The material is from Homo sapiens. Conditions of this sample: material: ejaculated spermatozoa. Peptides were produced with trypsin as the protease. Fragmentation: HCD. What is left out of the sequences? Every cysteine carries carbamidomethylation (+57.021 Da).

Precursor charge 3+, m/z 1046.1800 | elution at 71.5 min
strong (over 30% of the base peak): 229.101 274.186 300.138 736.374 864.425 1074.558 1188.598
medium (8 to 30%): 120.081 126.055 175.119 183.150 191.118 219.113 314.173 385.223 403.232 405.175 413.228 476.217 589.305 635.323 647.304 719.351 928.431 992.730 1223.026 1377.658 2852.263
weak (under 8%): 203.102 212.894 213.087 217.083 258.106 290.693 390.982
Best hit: AFADALEVIPMALSENSGMNPIQTMTEVR with an M+1 precursor
How sure: very likely, 90%
Modifications: none; Elemental formula: C134H219N35O45S3; Calculated monoisotopic mass: 3134.5086 Da; Matched intensity: 78%; Bond coverage: 12 of 28; Protein's organism: Homo sapiens; Observed mass: 3135.518 Da (M+1 peak); Order not shown by the fragments: A1-F2, A3-D4, E7-M19, P21-I22, M25-T26
Labelled peaks: 175.119 -> y1, 274.186 -> y2, 403.232 -> y3, 635.323 -> y5, 736.374 -> y6, 864.425 -> y7, 1074.558 -> y9, 1188.598 -> y10, 219.113 -> b2, 405.175 -> b4, 476.217 -> b5, 589.305 -> b6, 385.223 -> y3-H2O, 719.351 -> y6-NH3, 191.118 -> a2, 217.083 -> SE internal, 229.101 -> PM internal, 300.138 -> PMA internal, 314.173 -> ALE internal, 120.081 -> immonium F